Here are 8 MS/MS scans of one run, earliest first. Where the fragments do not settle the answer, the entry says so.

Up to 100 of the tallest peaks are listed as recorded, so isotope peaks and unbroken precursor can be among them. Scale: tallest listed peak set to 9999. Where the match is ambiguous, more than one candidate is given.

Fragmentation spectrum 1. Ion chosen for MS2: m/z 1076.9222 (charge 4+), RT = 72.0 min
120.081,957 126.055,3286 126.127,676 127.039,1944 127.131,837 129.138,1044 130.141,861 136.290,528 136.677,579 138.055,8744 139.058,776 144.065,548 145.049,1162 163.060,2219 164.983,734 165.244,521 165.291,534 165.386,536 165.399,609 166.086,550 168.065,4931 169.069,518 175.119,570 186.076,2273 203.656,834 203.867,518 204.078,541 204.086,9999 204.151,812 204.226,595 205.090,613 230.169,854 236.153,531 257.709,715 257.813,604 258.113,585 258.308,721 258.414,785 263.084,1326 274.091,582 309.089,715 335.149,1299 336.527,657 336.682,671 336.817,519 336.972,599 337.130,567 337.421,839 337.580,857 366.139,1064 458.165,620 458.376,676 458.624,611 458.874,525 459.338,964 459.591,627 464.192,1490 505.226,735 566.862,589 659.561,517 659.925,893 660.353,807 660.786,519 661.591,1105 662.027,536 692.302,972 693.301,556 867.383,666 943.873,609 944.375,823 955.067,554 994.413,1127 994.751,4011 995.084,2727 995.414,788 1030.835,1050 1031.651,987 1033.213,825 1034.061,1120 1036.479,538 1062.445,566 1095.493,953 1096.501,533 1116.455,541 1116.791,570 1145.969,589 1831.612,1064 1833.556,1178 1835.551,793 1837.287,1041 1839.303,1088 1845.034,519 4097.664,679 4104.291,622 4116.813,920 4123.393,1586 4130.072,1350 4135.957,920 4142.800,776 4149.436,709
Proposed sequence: unknown

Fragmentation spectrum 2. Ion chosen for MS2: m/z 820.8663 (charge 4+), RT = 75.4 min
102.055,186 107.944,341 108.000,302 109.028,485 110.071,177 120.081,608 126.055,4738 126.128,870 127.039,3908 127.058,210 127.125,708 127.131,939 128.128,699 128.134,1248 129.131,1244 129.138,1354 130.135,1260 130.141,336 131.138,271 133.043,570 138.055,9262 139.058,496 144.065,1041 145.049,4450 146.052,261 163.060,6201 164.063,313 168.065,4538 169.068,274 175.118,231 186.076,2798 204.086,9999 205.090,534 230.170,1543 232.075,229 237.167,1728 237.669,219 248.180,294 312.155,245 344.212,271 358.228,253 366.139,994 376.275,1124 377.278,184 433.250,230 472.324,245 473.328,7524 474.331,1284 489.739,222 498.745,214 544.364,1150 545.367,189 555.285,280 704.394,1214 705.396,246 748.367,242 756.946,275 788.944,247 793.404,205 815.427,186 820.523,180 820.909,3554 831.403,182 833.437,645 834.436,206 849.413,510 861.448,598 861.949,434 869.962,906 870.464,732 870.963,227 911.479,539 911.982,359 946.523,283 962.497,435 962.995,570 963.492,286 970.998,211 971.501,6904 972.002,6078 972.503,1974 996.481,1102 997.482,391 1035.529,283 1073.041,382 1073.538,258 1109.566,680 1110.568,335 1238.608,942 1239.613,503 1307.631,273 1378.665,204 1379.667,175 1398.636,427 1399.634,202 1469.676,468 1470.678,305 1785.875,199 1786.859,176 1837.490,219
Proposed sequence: not identified

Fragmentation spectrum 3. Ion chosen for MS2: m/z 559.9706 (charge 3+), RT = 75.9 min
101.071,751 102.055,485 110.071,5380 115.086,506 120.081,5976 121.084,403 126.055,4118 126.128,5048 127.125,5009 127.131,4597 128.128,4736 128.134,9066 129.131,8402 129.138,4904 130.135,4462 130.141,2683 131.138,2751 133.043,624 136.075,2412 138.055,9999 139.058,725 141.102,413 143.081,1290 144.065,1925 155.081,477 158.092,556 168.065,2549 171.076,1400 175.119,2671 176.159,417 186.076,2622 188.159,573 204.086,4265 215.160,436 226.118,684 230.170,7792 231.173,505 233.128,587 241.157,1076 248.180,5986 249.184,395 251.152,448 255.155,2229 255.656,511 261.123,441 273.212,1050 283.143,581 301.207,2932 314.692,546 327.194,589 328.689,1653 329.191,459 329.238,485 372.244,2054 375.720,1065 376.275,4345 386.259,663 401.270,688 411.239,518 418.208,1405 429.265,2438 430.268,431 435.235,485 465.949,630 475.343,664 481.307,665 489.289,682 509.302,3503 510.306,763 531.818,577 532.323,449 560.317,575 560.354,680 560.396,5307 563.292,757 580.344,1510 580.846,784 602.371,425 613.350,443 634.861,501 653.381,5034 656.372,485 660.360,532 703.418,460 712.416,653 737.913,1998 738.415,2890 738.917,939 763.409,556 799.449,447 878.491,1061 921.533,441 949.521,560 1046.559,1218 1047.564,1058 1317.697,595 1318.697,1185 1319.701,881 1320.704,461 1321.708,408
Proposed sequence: (+229.16)-AQPSVSLGAPYR, carrying O-linked sugar of composition HexNAc1 (+203.079 Da) at an undetermined site - very likely
Ion assignments: 175.119: y1; 435.235: y3; 563.292: y5; 763.409: y7; 1046.559: y10; 301.207: b1; 429.265: b2; 613.350: b4; 712.416: b5; 799.449: b6; 158.092: y1-NH3; 418.208: y3-NH3; 273.212: a1; 401.270: a2; 138.055: oxonium HexNAc fragment; 144.065: oxonium HexNAc fragment; 168.065: oxonium HexNAc-2H2O; 186.076: oxonium HexNAc-H2O; 204.086: oxonium HexNAc; 737.913: Y0++; 226.118: int. GAP; 101.071: imm Q; 136.075: imm Y; 230.170: whole tag; 126.128: reporter ion; 127.125: reporter ion; 127.131: reporter ion; 128.128: reporter ion; 128.134: reporter ion; 129.131: reporter ion; 129.138: reporter ion; 130.135: reporter ion; 130.141: reporter ion; 131.138: reporter ion; 139.058: oxonium HexNAc fragment isotope; 231.173: whole tag isotope; 430.268: b2 isotope; 738.415: Y0++ isotope; 738.917: Y0++ 2nd isotope; 1047.564: y10 isotope

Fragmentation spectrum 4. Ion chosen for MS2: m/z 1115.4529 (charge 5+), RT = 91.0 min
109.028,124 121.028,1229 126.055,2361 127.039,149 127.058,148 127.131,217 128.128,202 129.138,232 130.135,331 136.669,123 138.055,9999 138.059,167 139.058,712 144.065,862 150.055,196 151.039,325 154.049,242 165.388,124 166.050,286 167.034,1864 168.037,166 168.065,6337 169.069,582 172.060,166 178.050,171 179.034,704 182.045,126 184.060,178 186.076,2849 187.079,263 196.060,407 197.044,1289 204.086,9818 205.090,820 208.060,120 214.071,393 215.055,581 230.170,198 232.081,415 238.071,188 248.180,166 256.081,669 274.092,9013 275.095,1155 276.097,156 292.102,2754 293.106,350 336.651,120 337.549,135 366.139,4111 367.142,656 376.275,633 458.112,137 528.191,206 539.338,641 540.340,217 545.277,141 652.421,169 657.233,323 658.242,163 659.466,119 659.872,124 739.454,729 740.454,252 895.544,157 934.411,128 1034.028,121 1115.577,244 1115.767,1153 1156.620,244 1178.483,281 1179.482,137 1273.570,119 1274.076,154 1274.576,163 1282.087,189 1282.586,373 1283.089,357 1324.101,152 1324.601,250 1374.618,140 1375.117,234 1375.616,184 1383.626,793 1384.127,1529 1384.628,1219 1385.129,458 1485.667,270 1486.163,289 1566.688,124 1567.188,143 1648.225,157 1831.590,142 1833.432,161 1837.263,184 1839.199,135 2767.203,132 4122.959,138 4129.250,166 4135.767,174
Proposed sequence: (+229.16)-EGETC(+57.02)GAEDNDTC(+57.02)GVSLYK(+229.16) carrying about 3010 Da of N-glycan of unsettled composition - very likely
Ion assignments: 376.275: y1; 539.338: y2; 652.421: y3; 739.454: y4; 895.544: y6; 1156.620: y8; 545.277: b3; 934.411: b7; 1178.483: b9; 138.055: oxonium HexNAc fragment; 144.065: oxonium HexNAc fragment; 168.065: oxonium HexNAc-2H2O; 186.076: oxonium HexNAc-H2O; 204.086: oxonium HexNAc; 366.139: oxonium HexHexNAc; 528.191: oxonium Hex2HexNAc; 1282.087: Y0++; 1383.626: Y1++; 230.170: whole tag; 127.131: reporter ion; 128.128: reporter ion; 129.138: reporter ion; 130.135: reporter ion; 139.058: oxonium HexNAc fragment isotope; 169.069: oxonium HexNAc-2H2O isotope; 187.079: oxonium HexNAc-H2O isotope; 205.090: oxonium HexNAc isotope; 367.142: oxonium HexHexNAc isotope; 540.340: y2 isotope; 740.454: y4 isotope; 1179.482: b9 isotope; 1282.586: Y0++ isotope; 1283.089: Y0++ 2nd isotope; 1384.127: Y1++ isotope; 1384.628: Y1++ 2nd isotope; 1385.129: Y1++ 3rd isotope

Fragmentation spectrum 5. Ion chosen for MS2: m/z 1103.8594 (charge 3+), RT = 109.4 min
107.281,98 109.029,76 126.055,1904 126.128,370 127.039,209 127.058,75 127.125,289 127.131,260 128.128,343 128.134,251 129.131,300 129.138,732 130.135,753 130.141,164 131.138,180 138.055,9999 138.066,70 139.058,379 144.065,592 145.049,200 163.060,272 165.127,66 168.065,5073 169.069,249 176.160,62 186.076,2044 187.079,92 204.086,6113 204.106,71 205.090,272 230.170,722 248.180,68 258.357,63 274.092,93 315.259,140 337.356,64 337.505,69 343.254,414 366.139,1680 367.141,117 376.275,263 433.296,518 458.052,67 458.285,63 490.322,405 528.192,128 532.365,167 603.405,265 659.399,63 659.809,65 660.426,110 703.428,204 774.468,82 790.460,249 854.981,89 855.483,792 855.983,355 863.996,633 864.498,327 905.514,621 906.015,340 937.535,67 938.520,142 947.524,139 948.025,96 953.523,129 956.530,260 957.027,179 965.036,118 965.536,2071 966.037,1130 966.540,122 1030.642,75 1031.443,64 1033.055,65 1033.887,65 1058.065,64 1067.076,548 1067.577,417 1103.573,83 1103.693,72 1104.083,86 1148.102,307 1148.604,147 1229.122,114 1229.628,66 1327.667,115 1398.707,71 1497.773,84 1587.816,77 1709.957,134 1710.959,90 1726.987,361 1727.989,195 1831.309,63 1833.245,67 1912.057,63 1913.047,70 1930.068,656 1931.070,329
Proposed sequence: (+229.16)-LFLGN(+1581.56)YSGNVGK(+229.16) picked at isotope +1 - very likely
Calculated mass: 3307.5370 Da
Backbone bonds with an ion: 10 of 11
Ion assignments: 376.275: y1; 433.296: y2; 532.365: y3; 703.428: y5; 790.460: y6; 953.523: y7; 343.254: b1; 490.322: b2; 603.405: b3; 660.426: b4; 315.259: a1; 138.055: oxonium HexNAc fragment; 144.065: oxonium HexNAc fragment; 168.065: oxonium HexNAc-2H2O; 186.076: oxonium HexNAc-H2O; 204.086: oxonium HexNAc; 366.139: oxonium HexHexNAc; 528.192: oxonium Hex2HexNAc; 863.996: Y0++; 965.536: Y1++; 1067.076: Y2++; 1148.102: Y3++; 1229.122: Y4++; 1726.987: Y0; 1930.068: Y1; 230.170: whole tag; 126.128: reporter ion; 127.125: reporter ion; 127.131: reporter ion; 128.128: reporter ion; 128.134: reporter ion; 129.131: reporter ion; 129.138: reporter ion; 130.135: reporter ion; 130.141: reporter ion; 131.138: reporter ion; 139.058: oxonium HexNAc fragment isotope; 169.069: oxonium HexNAc-2H2O isotope; 187.079: oxonium HexNAc-H2O isotope; 205.090: oxonium HexNAc isotope; 367.141: oxonium HexHexNAc isotope; 864.498: Y0++ isotope; 966.037: Y1++ isotope; 966.540: Y1++ 2nd isotope; 1067.577: Y2++ isotope; 1148.604: Y3++ isotope; 1229.628: Y4++ isotope; 1727.989: Y0 isotope; 1931.070: Y1 isotope

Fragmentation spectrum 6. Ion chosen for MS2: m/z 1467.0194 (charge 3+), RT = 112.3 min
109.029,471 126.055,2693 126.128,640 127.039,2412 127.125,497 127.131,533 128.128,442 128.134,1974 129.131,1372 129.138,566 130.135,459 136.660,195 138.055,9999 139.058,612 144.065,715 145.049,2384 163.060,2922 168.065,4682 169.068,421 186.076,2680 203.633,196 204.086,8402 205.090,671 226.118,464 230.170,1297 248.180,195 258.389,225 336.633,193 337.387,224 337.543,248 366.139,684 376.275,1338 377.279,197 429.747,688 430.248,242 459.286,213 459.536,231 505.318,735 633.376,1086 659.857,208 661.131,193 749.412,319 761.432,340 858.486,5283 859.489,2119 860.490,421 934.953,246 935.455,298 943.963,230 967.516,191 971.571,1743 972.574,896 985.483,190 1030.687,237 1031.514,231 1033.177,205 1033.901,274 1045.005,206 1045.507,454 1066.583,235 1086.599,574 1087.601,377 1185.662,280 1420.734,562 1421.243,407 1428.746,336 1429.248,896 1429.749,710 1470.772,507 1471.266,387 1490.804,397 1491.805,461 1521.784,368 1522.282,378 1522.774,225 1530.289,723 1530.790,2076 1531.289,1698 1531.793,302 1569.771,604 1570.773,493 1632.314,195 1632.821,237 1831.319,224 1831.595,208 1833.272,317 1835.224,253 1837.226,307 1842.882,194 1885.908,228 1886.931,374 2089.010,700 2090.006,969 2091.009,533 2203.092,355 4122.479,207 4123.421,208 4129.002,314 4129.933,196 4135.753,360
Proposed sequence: (+229.16)-YRAEFAVAN(+1540.53)DTGFVDIPQQEK(+229.16) picked at isotope +2 - very likely
Calculated mass: 4396.0145 Da
Backbone bonds with an ion: 12 of 20
Ion assignments: 376.275: y1; 505.318: y2; 633.376: y3; 761.432: y4; 858.486: y5; 429.747: y5++; 971.571: y6; 1086.599: y7; 1185.662: y8; 1490.804: y11; 749.412: b4; 967.516: b6; 1066.583: b7; 1885.908: b15; 934.953: b15-NH3++; 138.055: oxonium HexNAc fragment; 144.065: oxonium HexNAc fragment; 168.065: oxonium HexNAc-2H2O; 186.076: oxonium HexNAc-H2O; 204.086: oxonium HexNAc; 366.139: oxonium HexHexNAc; 1428.746: Y0++; 1530.289: Y1++; 226.118: int. PQ; 230.170: whole tag; 126.128: reporter ion; 127.125: reporter ion; 127.131: reporter ion; 128.128: reporter ion; 128.134: reporter ion; 129.131: reporter ion; 129.138: reporter ion; 130.135: reporter ion; 139.058: oxonium HexNAc fragment isotope; 169.068: oxonium HexNAc-2H2O isotope; 205.090: oxonium HexNAc isotope; 377.279: y1 isotope; 430.248: y5++ isotope; 859.489: y5 isotope; 860.490: y5 2nd isotope; 935.455: b15-NH3++ isotope; 972.574: y6 isotope; 1087.601: y7 isotope; 1429.248: Y0++ isotope; 1429.749: Y0++ 2nd isotope; 1491.805: y11 isotope; 1530.790: Y1++ isotope; 1531.289: Y1++ 2nd isotope; 1531.793: Y1++ 3rd isotope

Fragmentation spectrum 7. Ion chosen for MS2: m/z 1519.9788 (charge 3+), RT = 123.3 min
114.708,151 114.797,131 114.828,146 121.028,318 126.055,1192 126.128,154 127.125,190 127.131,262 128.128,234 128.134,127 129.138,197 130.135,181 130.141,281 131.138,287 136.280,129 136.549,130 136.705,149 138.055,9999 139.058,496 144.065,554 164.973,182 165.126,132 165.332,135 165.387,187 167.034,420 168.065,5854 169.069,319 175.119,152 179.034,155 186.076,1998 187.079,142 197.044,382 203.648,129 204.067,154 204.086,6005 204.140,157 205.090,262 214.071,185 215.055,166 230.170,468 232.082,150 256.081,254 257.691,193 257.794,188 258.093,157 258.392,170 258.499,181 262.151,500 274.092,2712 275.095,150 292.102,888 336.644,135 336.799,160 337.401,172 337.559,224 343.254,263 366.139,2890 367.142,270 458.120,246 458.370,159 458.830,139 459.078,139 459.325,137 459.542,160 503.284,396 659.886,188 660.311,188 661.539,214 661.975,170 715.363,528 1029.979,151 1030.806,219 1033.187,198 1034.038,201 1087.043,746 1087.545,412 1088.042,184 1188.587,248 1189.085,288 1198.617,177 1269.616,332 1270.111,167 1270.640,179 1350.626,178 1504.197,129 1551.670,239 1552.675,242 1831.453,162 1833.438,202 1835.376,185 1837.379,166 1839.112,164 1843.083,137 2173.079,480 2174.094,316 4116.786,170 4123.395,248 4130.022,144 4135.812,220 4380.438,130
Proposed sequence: (+229.16)-LC(+57.02)PDC(+57.02)PLLAPLNDSR with an N-glycan of about 2588 Da, composition not settled - very likely
Ion assignments: 175.119: y1; 262.151: y2; 343.254: b1; 503.284: b2; 715.363: b4; 1198.617: b8; 138.055: oxonium HexNAc fragment; 144.065: oxonium HexNAc fragment; 168.065: oxonium HexNAc-2H2O; 186.076: oxonium HexNAc-H2O; 204.086: oxonium HexNAc; 366.139: oxonium HexHexNAc; 1087.043: Y1++; 1188.587: Y2++; 1269.616: Y3++; 1350.626: Y4++; 2173.079: Y1; 258.093: int. C(+57.02)P; 230.170: whole tag; 126.128: reporter ion; 127.125: reporter ion; 127.131: reporter ion; 128.128: reporter ion; 128.134: reporter ion; 129.138: reporter ion; 130.135: reporter ion; 130.141: reporter ion; 131.138: reporter ion; 139.058: oxonium HexNAc fragment isotope; 169.069: oxonium HexNAc-2H2O isotope; 187.079: oxonium HexNAc-H2O isotope; 205.090: oxonium HexNAc isotope; 367.142: oxonium HexHexNAc isotope; 1087.545: Y1++ isotope; 1088.042: Y1++ 2nd isotope; 1189.085: Y2++ isotope; 1270.111: Y3++ isotope; 2174.094: Y1 isotope

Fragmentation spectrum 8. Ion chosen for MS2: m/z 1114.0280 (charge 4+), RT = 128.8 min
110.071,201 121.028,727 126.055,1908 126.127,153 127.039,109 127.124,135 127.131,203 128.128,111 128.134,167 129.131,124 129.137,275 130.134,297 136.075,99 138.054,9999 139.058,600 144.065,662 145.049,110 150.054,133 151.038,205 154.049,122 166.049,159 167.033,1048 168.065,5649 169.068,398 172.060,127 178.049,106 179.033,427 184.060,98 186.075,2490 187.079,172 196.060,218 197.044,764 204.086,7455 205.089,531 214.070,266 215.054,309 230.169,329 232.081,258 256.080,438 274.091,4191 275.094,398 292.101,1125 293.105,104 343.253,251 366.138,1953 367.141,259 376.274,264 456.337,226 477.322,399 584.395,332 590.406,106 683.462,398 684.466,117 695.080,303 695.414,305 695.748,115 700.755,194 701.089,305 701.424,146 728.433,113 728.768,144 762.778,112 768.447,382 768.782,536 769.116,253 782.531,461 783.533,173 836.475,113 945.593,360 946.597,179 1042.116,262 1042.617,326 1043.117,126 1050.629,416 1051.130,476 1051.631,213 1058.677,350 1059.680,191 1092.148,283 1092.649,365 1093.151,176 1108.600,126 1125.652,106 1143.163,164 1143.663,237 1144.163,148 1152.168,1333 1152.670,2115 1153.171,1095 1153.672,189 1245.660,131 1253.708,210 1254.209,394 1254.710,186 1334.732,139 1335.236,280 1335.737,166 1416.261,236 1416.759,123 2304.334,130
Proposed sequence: (+229.16)-LLQVVYLHSNNITK(+229.16) with an N-glycan of about 2353 Da, composition not settled - very likely
Ion assignments: 376.274: y1; 477.322: y2; 590.406: y3; 343.253: b1; 456.337: b2; 584.395: b3; 683.462: b4; 782.531: b5; 945.593: b6; 1058.677: b7; 138.054: oxonium HexNAc fragment; 144.065: oxonium HexNAc fragment; 168.065: oxonium HexNAc-2H2O; 186.075: oxonium HexNAc-H2O; 204.086: oxonium HexNAc; 366.138: oxonium HexHexNAc; 700.755: Y0+++; 768.447: Y1+++; 1050.629: Y0++; 1152.168: Y1++; 1253.708: Y2++; 1334.732: Y3++; 110.071: imm H; 230.169: whole tag; 126.127: reporter ion; 127.124: reporter ion; 127.131: reporter ion; 128.128: reporter ion; 128.134: reporter ion; 129.131: reporter ion; 129.137: reporter ion; 130.134: reporter ion; 139.058: oxonium HexNAc fragment isotope; 169.068: oxonium HexNAc-2H2O isotope; 187.079: oxonium HexNAc-H2O isotope; 205.089: oxonium HexNAc isotope; 367.141: oxonium HexHexNAc isotope; 684.466: b4 isotope; 701.089: Y0+++ isotope; 701.424: Y0+++ 2nd isotope; 768.782: Y1+++ isotope; 769.116: Y1+++ 2nd isotope; 783.533: b5 isotope; 946.597: b6 isotope; 1051.130: Y0++ isotope; 1051.631: Y0++ 2nd isotope; 1059.680: b7 isotope; 1152.670: Y1++ isotope; 1153.171: Y1++ 2nd isotope; 1153.672: Y1++ 3rd isotope; 1254.209: Y2++ isotope; 1254.710: Y2++ 2nd isotope; 1335.236: Y3++ isotope; 1335.737: Y3++ 2nd isotope

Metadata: Sample: Mus musculus. Sample details: material: primary lung fibroblasts; tmt channels: control, hypoosmotic, hyperosmotic, low temperature, high temperature (duplicates) mixed in one run. The enzyme used for digestion was trypsin. Acquisition details: instrument Q Exactive, fragmentation HCD.